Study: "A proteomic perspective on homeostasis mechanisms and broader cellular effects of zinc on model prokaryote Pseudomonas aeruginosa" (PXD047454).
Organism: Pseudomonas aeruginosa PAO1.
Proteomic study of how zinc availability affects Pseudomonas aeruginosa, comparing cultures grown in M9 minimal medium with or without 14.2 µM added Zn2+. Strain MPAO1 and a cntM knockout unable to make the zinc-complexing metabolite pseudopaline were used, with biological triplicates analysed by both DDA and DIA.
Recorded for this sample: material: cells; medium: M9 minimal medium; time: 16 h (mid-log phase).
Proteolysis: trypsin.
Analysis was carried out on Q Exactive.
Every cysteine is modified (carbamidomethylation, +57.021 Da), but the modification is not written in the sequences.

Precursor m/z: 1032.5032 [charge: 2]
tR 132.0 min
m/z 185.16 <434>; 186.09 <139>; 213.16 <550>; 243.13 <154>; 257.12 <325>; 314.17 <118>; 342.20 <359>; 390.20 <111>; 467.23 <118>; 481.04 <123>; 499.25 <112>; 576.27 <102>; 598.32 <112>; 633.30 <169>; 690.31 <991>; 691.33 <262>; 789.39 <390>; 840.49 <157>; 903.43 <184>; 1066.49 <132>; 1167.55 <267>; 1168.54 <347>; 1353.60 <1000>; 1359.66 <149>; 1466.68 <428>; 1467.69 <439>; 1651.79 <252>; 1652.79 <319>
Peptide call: VLEAGQLGETYNVGGWNEK
Confidence: very strong, 99%
Next best: none found
Modified residues: none; Mass error: -2.0 ppm; Matched intensity: 85%; Backbone bonds with an ion: 13 of 18; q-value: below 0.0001; Protein: dTDP-glucose 4,6-dehydratase (rmlB, Q9HU24); Organism: Pseudomonas aeruginosa; Order taken from the database: V1-L2, G5-Q6, G8-E9, N17-K19
Assignments:
390.20: y3
576.27: y4
633.30: y5
690.31: y6
789.39: y7
903.43: y8
1066.49: y9
1167.55: y10
1353.60: y12
1466.68: y13
1651.79: y15
213.16: b2
342.20: b3
598.32: b6
185.16: a2
186.09: internal GQ
243.13: internal LE
257.12: internal AGQ
314.17: internal LEA
1467.69: y13 isotope
1652.79: y15 isotope